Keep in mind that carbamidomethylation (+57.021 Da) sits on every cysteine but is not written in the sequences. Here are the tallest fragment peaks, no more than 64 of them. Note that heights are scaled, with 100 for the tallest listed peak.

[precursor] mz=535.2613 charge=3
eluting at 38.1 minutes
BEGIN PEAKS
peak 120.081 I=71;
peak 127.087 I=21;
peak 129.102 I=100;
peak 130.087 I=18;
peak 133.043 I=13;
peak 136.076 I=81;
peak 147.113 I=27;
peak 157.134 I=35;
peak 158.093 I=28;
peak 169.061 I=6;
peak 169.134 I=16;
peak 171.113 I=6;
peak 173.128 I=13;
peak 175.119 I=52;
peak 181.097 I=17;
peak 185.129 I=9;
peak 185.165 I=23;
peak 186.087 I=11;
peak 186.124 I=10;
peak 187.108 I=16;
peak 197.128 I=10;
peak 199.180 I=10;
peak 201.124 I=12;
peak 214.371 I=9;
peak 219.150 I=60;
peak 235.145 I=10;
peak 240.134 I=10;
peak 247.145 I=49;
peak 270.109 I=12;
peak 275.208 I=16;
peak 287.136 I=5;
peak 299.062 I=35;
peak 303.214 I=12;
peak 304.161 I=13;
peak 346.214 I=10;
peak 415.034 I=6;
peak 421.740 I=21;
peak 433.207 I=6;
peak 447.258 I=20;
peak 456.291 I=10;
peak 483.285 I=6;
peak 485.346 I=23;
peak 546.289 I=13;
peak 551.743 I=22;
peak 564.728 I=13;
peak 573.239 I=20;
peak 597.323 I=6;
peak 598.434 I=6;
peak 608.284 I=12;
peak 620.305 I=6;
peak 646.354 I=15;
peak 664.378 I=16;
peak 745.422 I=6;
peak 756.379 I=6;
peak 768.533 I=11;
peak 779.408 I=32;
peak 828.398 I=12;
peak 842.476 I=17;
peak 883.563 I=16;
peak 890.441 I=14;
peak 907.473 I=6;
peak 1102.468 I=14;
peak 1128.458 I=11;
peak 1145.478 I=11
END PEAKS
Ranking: unassigned
Observed mass: 1602.762 Da

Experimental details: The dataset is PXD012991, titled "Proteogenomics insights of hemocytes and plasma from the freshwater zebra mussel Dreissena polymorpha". The sample comes from Dreissena polymorpha. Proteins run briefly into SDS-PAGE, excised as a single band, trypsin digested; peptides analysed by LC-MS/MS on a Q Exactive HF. enzyme=trypsin.